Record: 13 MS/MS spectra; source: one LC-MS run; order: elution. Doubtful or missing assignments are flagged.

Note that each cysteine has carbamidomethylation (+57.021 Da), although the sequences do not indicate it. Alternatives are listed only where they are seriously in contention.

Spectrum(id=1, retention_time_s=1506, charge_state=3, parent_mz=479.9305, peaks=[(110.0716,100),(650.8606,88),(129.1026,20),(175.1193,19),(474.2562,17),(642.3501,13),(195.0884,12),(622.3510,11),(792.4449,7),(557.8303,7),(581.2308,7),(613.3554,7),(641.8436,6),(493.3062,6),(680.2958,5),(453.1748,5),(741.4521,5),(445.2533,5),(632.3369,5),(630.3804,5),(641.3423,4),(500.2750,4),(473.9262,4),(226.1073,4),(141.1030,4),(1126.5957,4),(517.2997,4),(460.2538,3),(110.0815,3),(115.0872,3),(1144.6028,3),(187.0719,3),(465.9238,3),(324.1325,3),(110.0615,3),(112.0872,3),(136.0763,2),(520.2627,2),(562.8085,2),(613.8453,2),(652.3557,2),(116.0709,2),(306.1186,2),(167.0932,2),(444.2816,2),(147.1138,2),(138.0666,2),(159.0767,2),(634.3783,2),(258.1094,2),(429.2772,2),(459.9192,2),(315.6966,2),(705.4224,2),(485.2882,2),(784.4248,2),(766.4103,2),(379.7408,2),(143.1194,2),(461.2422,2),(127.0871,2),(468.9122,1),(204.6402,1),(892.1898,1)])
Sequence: HGEEQVKIWRR
How sure: 99%
Monoisotopic mass: 1436.7637 Da
Measured neutral mass: 1436.770 Da
Stretches of unproven order: W9-R10
Interpreted peaks: y1 175.1193, y3 517.2997, y4 630.3804, y4^2+ 315.6966, y5^2+ 379.7408, y6^2+ 429.2772, y7^2+ 493.3062, y8^2+ 557.8303, y9^2+ 622.3510, y10^2+ 650.8606, b2 195.0884, b3 324.1325, b4 453.1748, b5 581.2308, b6 680.2958, b8^2+ 461.2422, b10^2+ 632.3369, y3-NH3 500.2750, y4-NH3 613.3554, y5-NH3 741.4521, y9-NH3^2+ 613.8453, y10-NH3^2+ 642.3501, b3-H2O 306.1186, a2 167.0932, p-H2O^3+ 473.9262, p-NH3^3+ 474.2562, internal GE-CO 159.0767, internal GE 187.0719, internal EQ 258.1094, Imm-H 110.0716, Imm-R-NH3 112.0872

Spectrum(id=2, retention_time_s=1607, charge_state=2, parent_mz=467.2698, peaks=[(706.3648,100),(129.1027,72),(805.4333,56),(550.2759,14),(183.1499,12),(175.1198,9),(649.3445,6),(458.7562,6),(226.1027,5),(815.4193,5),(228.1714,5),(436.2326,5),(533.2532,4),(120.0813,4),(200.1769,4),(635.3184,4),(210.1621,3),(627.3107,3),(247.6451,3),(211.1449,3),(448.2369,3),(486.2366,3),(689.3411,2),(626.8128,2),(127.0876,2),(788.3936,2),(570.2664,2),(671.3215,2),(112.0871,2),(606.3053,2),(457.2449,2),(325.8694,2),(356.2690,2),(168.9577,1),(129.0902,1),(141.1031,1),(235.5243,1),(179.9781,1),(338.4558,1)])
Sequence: KVGVNGFGR
How sure: 99%
Monoisotopic mass: 932.5192 Da
Taxon: Pogona vitticeps
Measured neutral mass: 932.525 Da
Stretches of unproven order: G6-G8
Interpreted peaks: y1 175.1198, y4 436.2326, y5 550.2759, y6 649.3445, y7 706.3648, y8 805.4333, b2 228.1714, y5-NH3 533.2532, y7-NH3 689.3411, b2-H2O 210.1621, b2-NH3 211.1449, a2 200.1769, p-NH3^2+ 458.7562, Imm-R-NH3 112.0871, Imm-F 120.0813

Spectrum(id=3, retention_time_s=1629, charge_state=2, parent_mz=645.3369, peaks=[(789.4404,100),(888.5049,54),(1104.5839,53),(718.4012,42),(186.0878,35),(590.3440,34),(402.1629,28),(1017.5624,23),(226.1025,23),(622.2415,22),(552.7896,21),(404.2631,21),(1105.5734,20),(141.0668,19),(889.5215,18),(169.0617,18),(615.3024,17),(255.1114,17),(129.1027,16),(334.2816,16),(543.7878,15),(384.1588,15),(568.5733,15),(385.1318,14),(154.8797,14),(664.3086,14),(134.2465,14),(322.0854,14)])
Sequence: ANSEVAQWRTK
How sure: 99%
Monoisotopic mass: 1288.6524 Da
Measured neutral mass: 1288.659 Da
Stretches of unproven order: A1-N2, S3-E4, R9-K11
Interpreted peaks: y3 404.2631, y4 590.3440, y5 718.4012, y6 789.4404, y7 888.5049, y9 1104.5839, y9^2+ 552.7896, b2 186.0878, b4 402.1629, y1-H2O 129.1027, y9-H2O^2+ 543.7878, b2-NH3 169.0617, b3-H2O 255.1114

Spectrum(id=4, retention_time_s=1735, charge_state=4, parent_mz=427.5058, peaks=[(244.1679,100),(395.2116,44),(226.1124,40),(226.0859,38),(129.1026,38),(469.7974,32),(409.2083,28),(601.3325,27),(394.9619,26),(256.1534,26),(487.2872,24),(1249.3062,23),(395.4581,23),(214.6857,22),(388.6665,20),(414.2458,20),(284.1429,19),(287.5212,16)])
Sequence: SVRAPVTKVPAGGGSVPK
How sure: 90%
Monoisotopic mass: 1705.9839 Da
Taxon: Pogona vitticeps
Measured neutral mass: 1705.994 Da
Stretches of unproven order: S1-A4, V6-V9, P10-A11, G14-V16, P17-K18
Interpreted peaks: y2 244.1679, y5 487.2872, y7 601.3325, b4 414.2458, b5^2+ 256.1534, b9^2+ 469.7974, y1-H2O 129.1026

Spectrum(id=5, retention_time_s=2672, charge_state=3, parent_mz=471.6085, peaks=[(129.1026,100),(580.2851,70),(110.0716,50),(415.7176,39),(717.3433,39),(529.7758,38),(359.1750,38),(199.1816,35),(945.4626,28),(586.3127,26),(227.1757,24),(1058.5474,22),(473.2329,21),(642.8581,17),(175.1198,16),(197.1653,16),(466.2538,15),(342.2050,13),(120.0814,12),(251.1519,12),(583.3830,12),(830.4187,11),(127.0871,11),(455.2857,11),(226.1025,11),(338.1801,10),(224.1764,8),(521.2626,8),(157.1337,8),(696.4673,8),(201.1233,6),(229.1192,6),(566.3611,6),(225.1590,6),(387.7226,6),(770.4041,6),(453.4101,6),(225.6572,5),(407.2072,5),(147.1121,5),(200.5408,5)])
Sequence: KLILDLHNQYR
How sure: 99%
Monoisotopic mass: 1411.7936 Da
Measured neutral mass: 1411.804 Da
Stretches of unproven order: N8-Q9
Interpreted peaks: y1 175.1198, y2 338.1801, y4 580.2851, y5 717.3433, y5^2+ 359.1750, y6 830.4187, y6^2+ 415.7176, y7 945.4626, y7^2+ 473.2329, y8 1058.5474, y8^2+ 529.7758, y9^2+ 586.3127, y10^2+ 642.8581, b5 583.3830, b6 696.4673, y6-NH3^2+ 407.2072, y8-NH3^2+ 521.2626, b2-H2O 224.1764, b2-NH3 225.1590, b5-NH3 566.3611, internal LI-CO 199.1816, internal LD-CO 201.1233, internal LI 227.1757, internal LD 229.1192, internal LH 251.1519, internal ILD 342.2050, internal LILD 455.2857, Imm-H 110.0716

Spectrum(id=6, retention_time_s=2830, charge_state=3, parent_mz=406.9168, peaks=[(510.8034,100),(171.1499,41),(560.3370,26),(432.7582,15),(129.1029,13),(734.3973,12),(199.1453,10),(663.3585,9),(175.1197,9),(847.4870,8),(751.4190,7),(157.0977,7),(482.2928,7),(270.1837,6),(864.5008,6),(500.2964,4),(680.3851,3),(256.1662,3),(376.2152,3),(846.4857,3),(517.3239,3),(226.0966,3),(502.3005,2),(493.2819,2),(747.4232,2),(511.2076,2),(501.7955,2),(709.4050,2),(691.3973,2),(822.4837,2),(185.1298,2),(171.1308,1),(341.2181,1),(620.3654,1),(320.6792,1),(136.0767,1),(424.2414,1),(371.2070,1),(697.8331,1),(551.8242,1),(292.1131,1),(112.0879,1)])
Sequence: VVGVLAYSRVR
How sure: 99%
Monoisotopic mass: 1217.7244 Da
Taxon: Pogona vitticeps
Measured neutral mass: 1217.729 Da
Stretches of unproven order: S8-V10
Interpreted peaks: y1 175.1197, y4 517.3239, y5 680.3851, y6 751.4190, y6^2+ 376.2152, y7 864.5008, y7^2+ 432.7582, y8^2+ 482.2928, y9^2+ 510.8034, y10^2+ 560.3370, b2 199.1453, b3 256.1662, y4-NH3 500.2964, y5-NH3 663.3585, y6-NH3 734.3973, y7-NH3 847.4870, y7-NH3^2+ 424.2414, y9-H2O^2+ 501.7955, y10-NH3^2+ 551.8242, a2 171.1499, internal VG-CO 129.1029, internal VG 157.0977, internal LA 185.1298, internal GVL 270.1837, internal GVLA 341.2181, Imm-R-NH3 112.0879, Imm-Y 136.0767, y9-H2O^2+ 13C 502.3005

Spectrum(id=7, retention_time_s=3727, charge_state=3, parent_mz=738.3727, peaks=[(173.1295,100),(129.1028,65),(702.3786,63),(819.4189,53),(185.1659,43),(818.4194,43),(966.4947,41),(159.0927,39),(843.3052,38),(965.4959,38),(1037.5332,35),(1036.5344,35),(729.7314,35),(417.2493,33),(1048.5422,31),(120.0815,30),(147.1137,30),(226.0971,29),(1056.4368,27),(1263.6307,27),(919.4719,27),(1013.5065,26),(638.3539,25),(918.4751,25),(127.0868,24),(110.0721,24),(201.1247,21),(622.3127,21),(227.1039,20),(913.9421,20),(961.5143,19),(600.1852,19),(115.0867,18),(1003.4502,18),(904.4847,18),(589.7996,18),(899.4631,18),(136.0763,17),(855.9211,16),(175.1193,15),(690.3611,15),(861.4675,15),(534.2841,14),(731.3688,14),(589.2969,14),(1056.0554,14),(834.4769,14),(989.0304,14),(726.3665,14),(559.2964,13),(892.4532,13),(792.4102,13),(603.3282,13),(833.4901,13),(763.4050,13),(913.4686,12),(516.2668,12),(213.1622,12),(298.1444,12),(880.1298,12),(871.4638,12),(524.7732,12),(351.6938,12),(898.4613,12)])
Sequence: AAWGHVSKNPEAFGAECLIR
How sure: 90%
Monoisotopic mass: 2212.0848 Da
Taxon: Pogona vitticeps
Measured neutral mass: 2212.096 Da
Stretches of unproven order: A1-V6, S7-P10, G14-A15, E16-I19
Interpreted peaks: y1 175.1193, y5 690.3611, y7 818.4194, y8 965.4959, y9 1036.5344, b6 622.3127, b10 1048.5422, b10^2+ 524.7732, b11^2+ 589.2969, b8-H2O 819.4189, b10-NH3^2+ 516.2668, a2 115.0867, internal PEA 298.1444, Imm-H 110.0721, Imm-F 120.0815, Imm-W 159.0927, b11^2+ 13C 589.7996, y8 13C 966.4947, y9 13C 1037.5332

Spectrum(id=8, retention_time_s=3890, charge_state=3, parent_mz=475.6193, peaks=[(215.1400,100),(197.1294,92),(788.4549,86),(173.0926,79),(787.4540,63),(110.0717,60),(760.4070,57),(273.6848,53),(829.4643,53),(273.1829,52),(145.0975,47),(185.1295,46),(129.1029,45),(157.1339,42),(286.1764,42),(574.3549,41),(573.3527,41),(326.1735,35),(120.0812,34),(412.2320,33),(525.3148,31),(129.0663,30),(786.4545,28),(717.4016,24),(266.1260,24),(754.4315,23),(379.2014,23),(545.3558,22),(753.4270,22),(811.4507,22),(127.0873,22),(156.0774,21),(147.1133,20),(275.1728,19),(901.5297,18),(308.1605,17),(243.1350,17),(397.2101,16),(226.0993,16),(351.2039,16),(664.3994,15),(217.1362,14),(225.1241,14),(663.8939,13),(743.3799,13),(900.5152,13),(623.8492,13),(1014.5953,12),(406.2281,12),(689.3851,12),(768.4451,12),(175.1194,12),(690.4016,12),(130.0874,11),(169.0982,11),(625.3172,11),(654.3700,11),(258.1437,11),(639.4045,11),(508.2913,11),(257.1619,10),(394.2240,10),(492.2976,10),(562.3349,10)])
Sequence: VFRGIVDILHQK
How sure: 99%
Monoisotopic mass: 1423.8300 Da
Taxon: Pogona vitticeps
Measured neutral mass: 1423.836 Da
Stretches of unproven order: V1-I5
Interpreted peaks: y1 147.1133, y2 275.1728, y3 412.2320, y4 525.3148, y6 753.4270, b5 573.3527, b7 787.4540, b7^2+ 394.2240, y1-H2O 129.1029, y1-NH3 130.0874, y2-H2O 257.1619, y2-NH3 258.1437, y4-NH3 508.2913, a5 545.3558, internal ILHQ 492.2976, Imm-H 110.0717, Imm-F 120.0812

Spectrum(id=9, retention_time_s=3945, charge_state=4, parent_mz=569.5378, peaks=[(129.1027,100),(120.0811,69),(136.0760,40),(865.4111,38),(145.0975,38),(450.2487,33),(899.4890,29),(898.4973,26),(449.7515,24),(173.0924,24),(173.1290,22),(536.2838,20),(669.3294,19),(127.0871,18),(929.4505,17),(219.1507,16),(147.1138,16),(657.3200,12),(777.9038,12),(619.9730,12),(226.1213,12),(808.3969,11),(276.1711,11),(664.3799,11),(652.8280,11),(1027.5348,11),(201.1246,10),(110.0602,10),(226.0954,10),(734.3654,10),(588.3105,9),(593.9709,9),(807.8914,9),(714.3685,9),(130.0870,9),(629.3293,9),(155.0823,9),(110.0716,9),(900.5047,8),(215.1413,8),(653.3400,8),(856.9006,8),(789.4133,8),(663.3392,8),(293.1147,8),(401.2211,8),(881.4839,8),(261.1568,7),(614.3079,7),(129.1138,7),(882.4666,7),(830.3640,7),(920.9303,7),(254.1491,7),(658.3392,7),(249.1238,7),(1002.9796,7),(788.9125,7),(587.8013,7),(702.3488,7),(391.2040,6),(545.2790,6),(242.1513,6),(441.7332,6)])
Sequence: ATVFKDFYEFEPHKFQNK
How sure: 99%
Monoisotopic mass: 2274.1110 Da
Measured neutral mass: 2274.122 Da
Stretches of unproven order: A1-T2, V3-E9, F15-Q16
Interpreted peaks: y1 147.1138, y2 261.1568, y4 536.2838, y5 664.3799, y6^2+ 401.2211, y7 898.4973, y7^2+ 449.7515, y8 1027.5348, y9^2+ 587.8013, b2 173.0924, y1-H2O 129.1027, y1-NH3 130.0870, b2-H2O 155.0823, b3-H2O 254.1491, a2 145.0975, Imm-H 110.0716, Imm-F 120.0811, Imm-Y 136.0760

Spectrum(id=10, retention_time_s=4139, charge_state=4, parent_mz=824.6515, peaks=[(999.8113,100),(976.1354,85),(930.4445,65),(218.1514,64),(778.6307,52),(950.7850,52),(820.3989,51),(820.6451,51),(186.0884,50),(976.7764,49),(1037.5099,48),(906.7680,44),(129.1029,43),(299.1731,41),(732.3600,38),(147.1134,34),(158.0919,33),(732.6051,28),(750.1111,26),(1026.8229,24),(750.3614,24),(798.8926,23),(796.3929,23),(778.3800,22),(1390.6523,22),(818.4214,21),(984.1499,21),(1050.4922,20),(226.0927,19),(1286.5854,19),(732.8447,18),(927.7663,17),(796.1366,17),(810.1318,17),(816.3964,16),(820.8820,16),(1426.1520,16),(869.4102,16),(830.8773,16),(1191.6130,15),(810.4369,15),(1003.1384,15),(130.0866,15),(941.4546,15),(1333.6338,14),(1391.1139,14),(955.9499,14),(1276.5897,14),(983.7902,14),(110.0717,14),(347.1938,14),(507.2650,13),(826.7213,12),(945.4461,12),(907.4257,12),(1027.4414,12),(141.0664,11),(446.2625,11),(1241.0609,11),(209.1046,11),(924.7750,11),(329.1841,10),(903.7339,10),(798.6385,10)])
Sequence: NALAHALQASRHDCDLLREQYEEEVEAK
How sure: 90%
Monoisotopic mass: 3294.5688 Da
Measured neutral mass: 3294.577 Da
Stretches of unproven order: L7-D13, C14-D15, L16-E24
Interpreted peaks: y1 147.1134, y2 218.1514, y3 347.1938, y4 446.2625, y13^2+ 818.4214, y15^2+ 955.9499, y22^3+ 906.7680, y23^3+ 930.4445, y24^3+ 976.1354, y25^3+ 999.8113, y25^4+ 750.1111, y26^3+ 1037.5099, y26^4+ 778.3800, y27^4+ 796.1366, b2 186.0884, b3 299.1731, b5 507.2650, b15^2+ 830.8773, b24^3+ 950.7850, b26^3+ 1026.8229, b27^3+ 1050.4922, y1-H2O 129.1029, y1-NH3 130.0866, y3-H2O 329.1841, a2 158.0919, p-NH3^4+ 820.3989, internal AH 209.1046, Imm-H 110.0717, y25^4+ 13C 750.3614, y26^4+ 13C 778.6307, y27^4+ 13C 796.3929, p-NH3^4+ 13C 820.6451

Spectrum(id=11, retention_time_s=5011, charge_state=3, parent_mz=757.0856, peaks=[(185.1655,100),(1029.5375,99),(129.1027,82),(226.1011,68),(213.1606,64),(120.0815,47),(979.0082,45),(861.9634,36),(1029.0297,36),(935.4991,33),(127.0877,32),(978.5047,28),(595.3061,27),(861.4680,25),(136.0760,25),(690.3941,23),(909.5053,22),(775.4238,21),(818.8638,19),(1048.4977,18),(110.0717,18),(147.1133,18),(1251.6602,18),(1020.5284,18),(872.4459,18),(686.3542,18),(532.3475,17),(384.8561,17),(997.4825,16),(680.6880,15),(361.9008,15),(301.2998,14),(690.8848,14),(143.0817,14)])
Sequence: VLTSFGDAVKNLDSVKETFAK
How sure: 90%
Monoisotopic mass: 2268.2002 Da
Taxon: Pogona vitticeps
Measured neutral mass: 2268.235 Da
Stretches of unproven order: V1-L2, S4-F5, G6-D7, A8-K10, N11-D13, S14-K16, E17-A20
Interpreted peaks: y1 147.1133, y5 595.3061, y8 909.5053, y11 1251.6602, y14^2+ 775.4238, y16^2+ 861.4680, y18^2+ 978.5047, y19^2+ 1029.0297, y19^3+ 686.3542, b2 213.1606, y1-H2O 129.1027, y19-NH3^2+ 1020.5284, b9-H2O 872.4459, a2 185.1655, Imm-F 120.0815, y16^2+ 13C 861.9634, y18^2+ 13C 979.0082

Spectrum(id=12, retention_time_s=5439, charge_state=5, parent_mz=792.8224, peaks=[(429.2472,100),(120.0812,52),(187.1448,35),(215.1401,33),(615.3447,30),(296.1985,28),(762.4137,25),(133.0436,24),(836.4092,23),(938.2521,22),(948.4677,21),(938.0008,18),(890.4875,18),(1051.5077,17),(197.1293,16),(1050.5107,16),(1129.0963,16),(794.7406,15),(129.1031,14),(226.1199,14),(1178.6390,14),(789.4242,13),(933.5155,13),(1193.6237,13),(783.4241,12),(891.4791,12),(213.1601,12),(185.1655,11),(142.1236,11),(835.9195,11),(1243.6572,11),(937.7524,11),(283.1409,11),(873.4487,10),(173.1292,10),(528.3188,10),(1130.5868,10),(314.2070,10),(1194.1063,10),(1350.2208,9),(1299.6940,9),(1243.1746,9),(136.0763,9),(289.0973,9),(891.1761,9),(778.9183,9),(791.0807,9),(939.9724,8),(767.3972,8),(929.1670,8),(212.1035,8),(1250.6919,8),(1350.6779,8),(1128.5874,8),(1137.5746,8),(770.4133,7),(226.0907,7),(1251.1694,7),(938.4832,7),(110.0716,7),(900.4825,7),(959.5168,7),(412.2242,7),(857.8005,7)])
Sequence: LTVIEPAIERPLRDTALKEGFTCSLVCQFSVPNAK
How sure: 60%
Runners-up: anything else (40%)
Measured neutral mass: 3959.076 Da
Interpreted peaks: y4 429.2472, y5 528.3188, y6 615.3447, y7 762.4137, y8 890.4875, y9 1050.5107, b2 215.1401, b3 314.2070, y1-H2O 129.1031, y4-NH3 412.2242, y8-NH3 873.4487, b2-H2O 197.1293, b3-H2O 296.1985, a2 187.1448, p-NH3^5+ 789.4242, internal VI-CO 185.1655, internal PN 212.1035, internal VI 213.1601, internal PNA 283.1409, internal CQ 289.0973, Imm-F 120.0812, Imm-C(cam) 133.0436, y9 13C 1051.5077

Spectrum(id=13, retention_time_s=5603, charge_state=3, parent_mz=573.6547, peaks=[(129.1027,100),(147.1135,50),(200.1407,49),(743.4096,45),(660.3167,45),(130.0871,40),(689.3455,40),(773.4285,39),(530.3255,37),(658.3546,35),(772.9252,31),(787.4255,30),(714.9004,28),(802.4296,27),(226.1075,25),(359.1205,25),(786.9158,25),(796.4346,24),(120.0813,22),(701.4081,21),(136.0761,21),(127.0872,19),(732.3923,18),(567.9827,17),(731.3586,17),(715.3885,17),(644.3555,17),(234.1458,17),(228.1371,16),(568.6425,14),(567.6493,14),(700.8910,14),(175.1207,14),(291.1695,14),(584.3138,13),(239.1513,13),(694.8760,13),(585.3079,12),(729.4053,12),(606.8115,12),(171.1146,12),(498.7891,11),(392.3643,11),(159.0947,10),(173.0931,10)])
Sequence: VRMSADAMLRALLGSK
How sure: 90%
Monoisotopic mass: 1717.9331 Da
Measured neutral mass: 1717.942 Da
Stretches of unproven order: V1-R2, M3-D6, M8-L12
Interpreted peaks: y1 147.1135, y2 234.1458, y3 291.1695, y10^2+ 530.3255, y14^2+ 732.3923, b6 660.3167, b7 731.3586, b12^2+ 658.3546, b13^2+ 714.9004, b14^2+ 743.4096, y1-H2O 129.1027, y1-NH3 130.0871, b2-NH3 239.1513, b2-NH3^2+ 120.0813, p-H2O^3+ 567.6493, p-NH3^3+ 567.9827

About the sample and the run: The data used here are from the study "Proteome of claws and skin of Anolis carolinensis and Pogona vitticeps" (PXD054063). The study covers Anolis carolinensis and Pogona vitticeps. The study tests whether genes linked to claws (hair keratin homologs and epidermal differentiation complex genes EDYM1 and EDCCs) are expressed as proteins in lizard claws. Claws or claw-bearing toes and skin of the green anole and bearded dragon were compared by shotgun proteomics. Experimental condition: material: back skin. Proteins were proteolysed with trypsin. How were the spectra acquired? On Orbitrap Exploris 480, using HCD.